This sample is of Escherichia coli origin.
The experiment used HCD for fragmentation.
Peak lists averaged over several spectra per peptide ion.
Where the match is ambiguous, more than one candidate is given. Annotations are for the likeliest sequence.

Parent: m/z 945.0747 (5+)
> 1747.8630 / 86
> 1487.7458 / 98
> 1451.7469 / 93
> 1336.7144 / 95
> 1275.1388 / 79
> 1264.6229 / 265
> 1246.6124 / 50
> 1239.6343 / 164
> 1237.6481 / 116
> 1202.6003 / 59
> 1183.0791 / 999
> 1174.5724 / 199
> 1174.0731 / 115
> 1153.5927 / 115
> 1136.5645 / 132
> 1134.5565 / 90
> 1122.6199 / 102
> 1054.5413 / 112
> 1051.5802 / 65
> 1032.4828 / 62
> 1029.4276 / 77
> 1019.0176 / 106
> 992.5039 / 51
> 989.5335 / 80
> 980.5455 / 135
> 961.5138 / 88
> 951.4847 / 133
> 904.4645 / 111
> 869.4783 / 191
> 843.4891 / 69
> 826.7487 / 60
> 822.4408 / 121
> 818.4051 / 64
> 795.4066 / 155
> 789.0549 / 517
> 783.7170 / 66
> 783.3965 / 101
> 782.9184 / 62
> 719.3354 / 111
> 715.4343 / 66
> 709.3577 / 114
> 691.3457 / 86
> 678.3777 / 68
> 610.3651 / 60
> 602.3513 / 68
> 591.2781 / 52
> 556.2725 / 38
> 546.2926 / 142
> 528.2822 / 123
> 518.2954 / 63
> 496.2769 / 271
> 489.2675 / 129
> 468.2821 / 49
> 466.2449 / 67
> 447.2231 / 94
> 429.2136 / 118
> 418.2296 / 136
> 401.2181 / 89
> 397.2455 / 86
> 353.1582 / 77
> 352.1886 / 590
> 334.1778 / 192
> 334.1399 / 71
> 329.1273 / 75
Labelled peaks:
418.2296: y4
489.2675: y5
602.3513: y6
715.4343: y7
843.4891: y8
980.5455: y9
1051.5802: y10
1122.6199: y11
1237.6481: y12
1336.7144: y13
1451.7469: y14
782.9184: y15^2
904.4645: y17^2
1019.0176: y19^2
1054.5413: y20^2
1134.5565: y21^2
1183.0791: y22^2
789.0549: y22^3
826.7487: y23^3
1275.1388: y24^2
334.1399: b3
447.2231: b4
546.2926: b5
709.3577: b6
822.4408: b7
951.4847: b8
1136.5645: b10
1174.0731: y22-18^2
1174.5724: y22-17^2
429.2136: b4-18
528.2822: b5-18
691.3457: b6-18
518.2954: a5
329.1273: int PC[Carbamidomethyl]A
397.2455: int SLPV
496.2769: int PVDIA
Possible sequences:
  EFGLVYLEGQQ[Deamidated]PWSLPVDIALPC[Carbamidomethyl]ATQNELDVDAAHQLIAN[Deamidated]GVK (75%)
  EFGLVYLEGQQPWSLPVDIALPC[Carbamidomethyl]ATQN[Deamidated]ELDVDAAHQLIAN[Deamidated]GVK (15%)
  EFGLVYLEGQ[Deamidated]QPWSLPVDIALPC[Carbamidomethyl]ATQNELDVDAAHQLIAN[Deamidated]GVK (5%)
Protein: NADP-specific glutamate dehydrogenase (gdhA, P00370)
Residues: 299-341
Organism: Escherichia coli